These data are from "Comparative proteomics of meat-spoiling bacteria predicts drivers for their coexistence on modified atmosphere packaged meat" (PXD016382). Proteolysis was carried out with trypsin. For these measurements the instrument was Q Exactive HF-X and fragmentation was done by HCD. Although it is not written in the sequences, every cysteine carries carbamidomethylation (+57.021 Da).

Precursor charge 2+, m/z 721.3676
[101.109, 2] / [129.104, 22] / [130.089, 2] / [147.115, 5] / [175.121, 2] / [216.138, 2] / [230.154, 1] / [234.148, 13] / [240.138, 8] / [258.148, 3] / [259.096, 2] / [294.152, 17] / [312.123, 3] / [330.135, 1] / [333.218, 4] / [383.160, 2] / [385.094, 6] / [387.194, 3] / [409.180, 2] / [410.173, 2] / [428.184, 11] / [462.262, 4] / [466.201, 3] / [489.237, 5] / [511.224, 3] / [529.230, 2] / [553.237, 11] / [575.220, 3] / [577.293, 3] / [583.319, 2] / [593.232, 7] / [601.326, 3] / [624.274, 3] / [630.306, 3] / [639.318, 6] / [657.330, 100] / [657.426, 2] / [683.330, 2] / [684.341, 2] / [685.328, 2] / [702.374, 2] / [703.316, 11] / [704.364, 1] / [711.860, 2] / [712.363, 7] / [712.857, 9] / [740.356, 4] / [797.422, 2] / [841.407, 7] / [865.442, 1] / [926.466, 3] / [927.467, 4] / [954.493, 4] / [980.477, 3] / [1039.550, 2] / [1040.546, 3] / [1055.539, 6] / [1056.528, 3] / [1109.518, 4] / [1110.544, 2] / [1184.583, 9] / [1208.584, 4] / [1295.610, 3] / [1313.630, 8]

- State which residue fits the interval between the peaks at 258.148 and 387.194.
  The distance between the peaks is 129.046, which fits the residue mass of glutamate (E), 129.043.

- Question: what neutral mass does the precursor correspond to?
  Applying (m/z − 1.00728) × 2 yields 1440.721 Da.

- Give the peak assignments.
  147.115 → y1 +K
234.148 → y2 +S
333.218 → y3 +V
462.262 → y4 +E
577.293 → y5 +D
740.356 → y6 +Y
841.407 → y7 +T
954.493 → y8 +L
1055.539 → y9 +T
1184.583 → y10 +E
1313.630 → y11 +E
258.148 → b2 +KE
387.194 → b3 +E
601.326 → b5 +TL
702.374 → b6 +T
865.442 → b7 +Y
980.477 → b8 +D
1109.518 → b9 +E
1208.584 → b10 +V
1295.610 → b11 +S
129.104 → y1-H2O
130.089 → y1-NH3
216.138 → y2-H2O
240.138 → b2-H2O
583.319 → b5-H2O
101.109 → a1
230.154 → a2
712.363 → parent-H2O^2
712.857 → parent-NH3^2

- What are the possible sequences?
  #1 KEETLTYDEVSK - very strong

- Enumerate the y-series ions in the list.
  y1, y2, y3, y4, y5, y6, y7, y8, y9, y10 and y11.

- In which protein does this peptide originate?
  RNA polymerase sigma factor SigA (sigA, A0A1D2LHL7, Brochothrix thermosphacta), residues 25 to 36.

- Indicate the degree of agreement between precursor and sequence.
  Expected m/z 721.3565; deviation +15.4 ppm.